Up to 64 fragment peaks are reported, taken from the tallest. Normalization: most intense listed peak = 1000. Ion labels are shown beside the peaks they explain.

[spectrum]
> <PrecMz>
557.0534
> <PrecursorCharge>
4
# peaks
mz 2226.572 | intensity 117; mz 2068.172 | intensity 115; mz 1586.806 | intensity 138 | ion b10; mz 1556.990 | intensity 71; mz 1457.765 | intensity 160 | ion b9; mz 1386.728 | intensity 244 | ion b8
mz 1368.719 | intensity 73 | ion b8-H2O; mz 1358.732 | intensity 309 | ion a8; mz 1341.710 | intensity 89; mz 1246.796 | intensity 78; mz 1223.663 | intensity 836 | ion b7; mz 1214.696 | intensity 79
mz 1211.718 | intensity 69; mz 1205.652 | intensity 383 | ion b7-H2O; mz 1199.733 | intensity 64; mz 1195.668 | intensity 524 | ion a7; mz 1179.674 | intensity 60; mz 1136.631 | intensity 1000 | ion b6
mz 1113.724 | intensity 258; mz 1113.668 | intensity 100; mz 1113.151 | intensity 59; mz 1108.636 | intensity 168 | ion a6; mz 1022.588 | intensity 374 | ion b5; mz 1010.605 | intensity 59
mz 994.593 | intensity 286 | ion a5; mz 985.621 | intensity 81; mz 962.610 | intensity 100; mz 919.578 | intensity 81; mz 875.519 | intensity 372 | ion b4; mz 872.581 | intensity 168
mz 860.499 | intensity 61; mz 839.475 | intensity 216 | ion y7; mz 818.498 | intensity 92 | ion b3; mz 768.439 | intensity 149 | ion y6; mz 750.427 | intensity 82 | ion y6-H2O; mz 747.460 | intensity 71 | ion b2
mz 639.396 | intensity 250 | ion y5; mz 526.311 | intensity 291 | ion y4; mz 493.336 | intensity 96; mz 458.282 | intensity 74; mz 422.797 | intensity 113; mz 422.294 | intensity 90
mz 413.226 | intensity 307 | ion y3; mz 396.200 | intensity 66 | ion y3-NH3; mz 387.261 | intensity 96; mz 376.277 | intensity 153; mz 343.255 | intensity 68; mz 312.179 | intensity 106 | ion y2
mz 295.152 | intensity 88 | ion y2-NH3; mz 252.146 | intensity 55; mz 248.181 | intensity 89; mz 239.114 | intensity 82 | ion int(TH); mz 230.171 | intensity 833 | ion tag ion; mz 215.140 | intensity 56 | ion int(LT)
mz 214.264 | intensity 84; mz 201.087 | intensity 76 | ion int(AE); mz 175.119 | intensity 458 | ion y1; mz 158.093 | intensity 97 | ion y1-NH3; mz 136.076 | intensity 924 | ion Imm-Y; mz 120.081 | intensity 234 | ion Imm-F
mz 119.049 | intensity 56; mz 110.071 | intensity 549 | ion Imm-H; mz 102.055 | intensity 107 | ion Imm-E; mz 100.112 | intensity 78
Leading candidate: [+229.1629]-C[+57.0215]K[+229.1629]AGFNSYAELLTHR (prob. 99%)
Modifications: a TMT 6/10/11-plex tag on the N-terminus, carbamidomethylation on C1 and a TMT 6/10/11-plex tag on K2; Formula: C93[13C]8H159N25[15N]2O27S; Theoretical neutral mass: 2224.1829 Da; Precursor error: +0.7 ppm; Bond coverage: 13 of 14; Taxon: Homo sapiens; Observed mass: 2224.184 Da; Order not shown by the fragments: C1-K2

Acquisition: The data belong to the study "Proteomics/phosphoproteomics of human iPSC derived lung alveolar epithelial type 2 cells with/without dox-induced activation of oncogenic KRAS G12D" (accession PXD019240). The sample under study is from Homo sapiens. Sample conditions: strain: iPSC line with NKX2-1 GFP and SFTPC tdTomato reporters; material: iPSC-derived alveolar epithelial type 2 cells; genotype: doxycycline-inducible KRAS G12D in AAVS1; extract: whole proteome; tmt mix: doxycycline vs vehicle. Digested with trypsin. Instrument | Q Exactive HF-X. Where isotope peaks gave a fragment's charge, it was converted to its singly charged m/z.